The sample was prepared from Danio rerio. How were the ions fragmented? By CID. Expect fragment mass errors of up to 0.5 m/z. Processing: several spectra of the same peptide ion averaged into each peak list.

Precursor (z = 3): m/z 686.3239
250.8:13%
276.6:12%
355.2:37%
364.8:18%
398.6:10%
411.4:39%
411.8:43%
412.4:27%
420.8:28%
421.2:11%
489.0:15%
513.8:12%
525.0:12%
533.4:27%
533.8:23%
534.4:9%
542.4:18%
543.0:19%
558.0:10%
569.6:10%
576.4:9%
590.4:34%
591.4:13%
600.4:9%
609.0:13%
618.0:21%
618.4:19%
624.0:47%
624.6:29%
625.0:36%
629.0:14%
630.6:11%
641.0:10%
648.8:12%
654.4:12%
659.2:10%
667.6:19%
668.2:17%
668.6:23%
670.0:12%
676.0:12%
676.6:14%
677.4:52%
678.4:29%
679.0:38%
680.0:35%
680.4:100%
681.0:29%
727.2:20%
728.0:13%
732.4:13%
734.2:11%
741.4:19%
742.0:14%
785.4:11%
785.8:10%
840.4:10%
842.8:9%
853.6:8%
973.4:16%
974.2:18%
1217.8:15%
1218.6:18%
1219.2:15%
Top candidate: GEFEIKPGDEDIHTANER
Confidence: firm, 99%
Chemical formula: C87H133N25O33
Calculated monoisotopic mass: 2055.9498 Da
Intensity explained: 29%
Cleavages seen: 9 of 17
Stretches of unproven order: F3-I5, G8-D9, E10-D11, T14-R18
Peak identities: y9++ or b10-H2O++ at 543.0 | b5 at 576.4 | y5 at 590.4 | y5 iso1 at 591.4 | y10++ or b11-H2O++ at 600.4 | y16+++ at 624.6 | y11++ at 629.0 | y17+++ at 667.6 | y12++ at 677.4 | precursor-H2O+++ at 680.4 | y6 at 727.2 | b13++ at 734.2 | y13++ at 741.4 | y7 at 840.4 | b9 at 973.4